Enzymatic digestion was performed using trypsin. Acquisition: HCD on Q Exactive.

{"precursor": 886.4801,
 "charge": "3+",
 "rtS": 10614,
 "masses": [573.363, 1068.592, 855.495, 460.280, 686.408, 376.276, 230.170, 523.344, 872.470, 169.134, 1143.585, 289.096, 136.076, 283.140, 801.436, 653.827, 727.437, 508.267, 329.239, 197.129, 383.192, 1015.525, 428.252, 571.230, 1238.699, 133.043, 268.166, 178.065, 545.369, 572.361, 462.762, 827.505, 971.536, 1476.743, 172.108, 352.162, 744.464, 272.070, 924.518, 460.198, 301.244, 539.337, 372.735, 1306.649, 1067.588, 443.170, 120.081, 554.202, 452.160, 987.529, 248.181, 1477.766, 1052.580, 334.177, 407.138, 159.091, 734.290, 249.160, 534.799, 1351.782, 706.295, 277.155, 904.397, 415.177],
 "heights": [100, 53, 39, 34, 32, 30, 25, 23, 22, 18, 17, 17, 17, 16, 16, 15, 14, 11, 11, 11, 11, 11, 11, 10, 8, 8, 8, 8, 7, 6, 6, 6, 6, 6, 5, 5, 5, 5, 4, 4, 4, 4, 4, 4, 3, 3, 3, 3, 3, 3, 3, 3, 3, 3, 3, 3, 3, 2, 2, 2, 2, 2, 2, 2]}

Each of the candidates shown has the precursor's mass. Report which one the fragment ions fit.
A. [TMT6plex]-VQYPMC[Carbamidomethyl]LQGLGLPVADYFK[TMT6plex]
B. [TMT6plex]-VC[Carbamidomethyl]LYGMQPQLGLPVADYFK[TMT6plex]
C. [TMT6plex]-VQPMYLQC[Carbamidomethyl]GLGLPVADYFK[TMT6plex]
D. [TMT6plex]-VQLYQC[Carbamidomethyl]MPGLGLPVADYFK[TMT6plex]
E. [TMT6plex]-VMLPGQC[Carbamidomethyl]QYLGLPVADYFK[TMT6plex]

[TMT6plex]-VMLPGQC[Carbamidomethyl]QYLGLPVADYFK[TMT6plex], listed as E. Matched fragment ions of the b and y series: 13 for A, 13 for B, 13 for C, 13 for D and 19 for E.

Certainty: confident
Annotated peaks: {"y1 +K[TMT6plex]": 376.276, "y2 +F": 523.344, "y3 +Y": 686.408, "y4 +D": 801.436, "y5 +A": 872.470, "y6 +V": 971.536, "y7 +P": 1068.592, "y7++": 534.799, "y9 +GL": 1238.699, "y10 +L": 1351.782, "b1 +[TMT6plex]-V": 329.239, "b2 +M": 460.280, "b3 +L": 573.363, "b5 +PG": 727.437, "b6 +Q": 855.495, "b7 +C[Carbamidomethyl]": 1015.525, "b8 +Q": 1143.585, "b9 +Y": 1306.649, "b11 +LG": 1476.743, "a1": 301.244, "a3": 545.369, "a6": 827.505, "a7": 987.529, "int PV-CO": 169.134, "int PV": 197.129, "int YL-CO": 249.160, "int LPG": 268.166, "int YL": 277.155, "int PGQ": 283.140, "int QC[Carbamidomethyl]": 289.096, "int YLG": 334.177, "int PVAD": 383.192, "int PGQC[Carbamidomethyl]": 443.170, "int C[Carbamidomethyl]QY": 452.160, "int PGQC[Carbamidomethyl]Q": 571.230, "int PGQC[Carbamidomethyl]QY": 734.290, "Imm-F": 120.081, "Imm-C(cam)": 133.043, "Imm-Y": 136.076, "tag ion": 230.170}